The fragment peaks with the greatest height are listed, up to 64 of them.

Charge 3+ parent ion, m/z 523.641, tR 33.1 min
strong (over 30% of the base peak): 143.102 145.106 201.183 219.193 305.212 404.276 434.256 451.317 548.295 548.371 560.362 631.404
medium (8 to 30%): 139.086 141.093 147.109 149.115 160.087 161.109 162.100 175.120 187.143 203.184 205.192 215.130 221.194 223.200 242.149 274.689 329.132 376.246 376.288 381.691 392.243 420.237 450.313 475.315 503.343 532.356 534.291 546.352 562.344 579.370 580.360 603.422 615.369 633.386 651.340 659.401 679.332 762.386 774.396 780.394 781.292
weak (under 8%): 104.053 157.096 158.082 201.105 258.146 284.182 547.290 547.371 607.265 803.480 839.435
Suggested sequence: [iTRAQ8plex]-VVGAVGSDEK[iTRAQ8plex]
Posterior probability: 95%
Next best: n/a
Chemical formula: C54[13C]14H117N17[15N]2O22
Calculated mass: 1567.9031 Da
Matched intensity: 26%
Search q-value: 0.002
From protein: Prostaglandin reductase 1 (PTGR1, Q14914)
Residues: 169-178
Protein's organism: Homo sapiens
Labelled peaks:
ion	m/z
cleaved tag	305.212
a1	376.288
b1	404.276
y1	451.317
b2	503.343
b3	560.362
y2-H2O	562.344
y2	580.360
b4	631.404
y5	839.435

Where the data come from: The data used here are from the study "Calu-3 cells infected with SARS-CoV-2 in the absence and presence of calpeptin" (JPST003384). Sample from Homo sapiens. Sample conditions: strain: Calu-3; material: cells. Cleaved with trypsin. The peptides were measured on TripleTOF 5600.